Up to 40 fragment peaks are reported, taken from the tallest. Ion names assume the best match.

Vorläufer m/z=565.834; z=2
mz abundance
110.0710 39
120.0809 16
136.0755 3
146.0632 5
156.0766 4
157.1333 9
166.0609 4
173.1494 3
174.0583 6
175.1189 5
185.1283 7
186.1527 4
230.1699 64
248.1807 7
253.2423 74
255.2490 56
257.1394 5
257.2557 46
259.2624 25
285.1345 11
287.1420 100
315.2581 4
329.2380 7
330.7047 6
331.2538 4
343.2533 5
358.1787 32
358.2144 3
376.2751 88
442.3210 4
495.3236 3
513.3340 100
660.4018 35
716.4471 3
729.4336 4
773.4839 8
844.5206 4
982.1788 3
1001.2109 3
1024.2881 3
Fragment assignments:
y1 376.2751
y2 513.3340
y3 660.4018
y4 773.4839
y5 844.5206
b1 174.0583
b2 287.1420
b3 358.1787
y2-H2O 495.3236
a1 146.0632
int(LA-CO) 157.1333
int(LA) 185.1283
int(FH-CO) 257.1394
int(FH) 285.1345
imm. H 110.0710
imm. F 120.0809
intact tag 230.1699
Ranking: {"(ac)-MLAIFHK(tmt)": "99%"}
PTMs: acetylation on the N-terminus and a TMT 6/10/11-plex tag on K7; Matched intensity: 66%; Bonds covered: 6 of 6; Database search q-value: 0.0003; Protein's organism: Pisum sativum; Measured neutral mass: 1129.653 Da

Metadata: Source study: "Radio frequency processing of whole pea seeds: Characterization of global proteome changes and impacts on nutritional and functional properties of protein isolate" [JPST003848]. Source species: Lathyrus oleraceus subsp. oleraceus. Proteolysis: trypsin. The instrument in this experiment was Q Exactive.